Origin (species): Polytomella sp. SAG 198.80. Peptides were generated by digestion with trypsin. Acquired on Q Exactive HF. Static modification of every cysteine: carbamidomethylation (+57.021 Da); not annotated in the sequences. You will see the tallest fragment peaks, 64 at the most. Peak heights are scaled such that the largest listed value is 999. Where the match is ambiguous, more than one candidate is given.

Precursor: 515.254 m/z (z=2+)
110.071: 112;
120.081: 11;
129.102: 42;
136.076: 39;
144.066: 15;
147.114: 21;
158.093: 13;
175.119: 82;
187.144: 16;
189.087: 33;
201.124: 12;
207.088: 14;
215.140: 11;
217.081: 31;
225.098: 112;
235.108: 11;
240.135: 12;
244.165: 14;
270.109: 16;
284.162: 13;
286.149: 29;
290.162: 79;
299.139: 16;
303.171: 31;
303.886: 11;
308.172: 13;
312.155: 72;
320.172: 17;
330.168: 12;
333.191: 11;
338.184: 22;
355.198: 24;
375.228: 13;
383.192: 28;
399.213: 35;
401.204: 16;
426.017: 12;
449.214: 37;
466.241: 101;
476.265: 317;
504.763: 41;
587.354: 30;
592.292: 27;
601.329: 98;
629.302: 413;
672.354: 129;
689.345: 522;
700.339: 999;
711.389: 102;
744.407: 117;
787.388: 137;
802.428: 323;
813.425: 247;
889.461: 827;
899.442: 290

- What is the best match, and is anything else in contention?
  DTIAYYQR (99%)

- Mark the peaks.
  175.119 y1, 466.241 y3, 629.302 y4, 700.339 y5, 813.425 y6, 217.081 b2, 330.168 b3, 401.204 b4, 158.093 y1-NH3, 286.149 y2-NH3, 449.214 y3-NH3, 312.155 b3-H2O, 383.192 b4-H2O, 189.087 a2, 136.076 Y immonium

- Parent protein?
  PCI domain-containing protein (PPAR00522_LOCUS13665, A0A7S0YIT4, Polytomella parva), residues 276 to 283.